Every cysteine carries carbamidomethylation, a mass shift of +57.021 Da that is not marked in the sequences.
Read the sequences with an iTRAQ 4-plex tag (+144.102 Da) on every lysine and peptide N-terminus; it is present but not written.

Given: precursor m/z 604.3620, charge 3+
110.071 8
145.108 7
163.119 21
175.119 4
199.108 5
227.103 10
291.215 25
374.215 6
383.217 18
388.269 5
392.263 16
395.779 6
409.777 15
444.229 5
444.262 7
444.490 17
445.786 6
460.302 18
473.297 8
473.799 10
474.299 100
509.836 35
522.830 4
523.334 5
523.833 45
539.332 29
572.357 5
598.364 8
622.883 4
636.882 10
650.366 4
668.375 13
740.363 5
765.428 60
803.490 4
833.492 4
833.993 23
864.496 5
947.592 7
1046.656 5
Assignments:
whole tag 145.108
internal-PE-CO 199.108
internal-PE 227.103
y1 291.215
y5-H2O++ 374.215
y5++ 383.217
y2 392.263
b3++ 409.777
b4++ 474.299
b5++ 523.833
y3 539.332
b6++ 572.357
precursor-H2O+++ 598.364
b7++ 636.882
y4-H2O 650.366
y4 668.375
y5 765.428
y6 864.496
b4 947.592
b5 1046.656
Ranked matches:
#1 KKEEVPEFTK (0.99)
Elemental formula: C72[13C]12H139N17[15N]4O22 | Theoretical neutral mass: 1810.0688 Da | Precursor mass error: -2.5 ppm | Explained intensity: 67% | Protein match: NADPH--cytochrome P450 reductase (POR, P16435) | Measured neutral mass: 1810.064 Da

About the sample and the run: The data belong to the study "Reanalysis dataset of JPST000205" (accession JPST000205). Species sampled: Homo sapiens. Sample conditions: strain: HCT116; material: cells; health: colorectal cancer; itraq mix: metastatic clone (116, 117) vs non-metastatic parent clone (114, 115). Enzyme: trypsin. Acquisition instrument: LTQ Orbitrap Velos.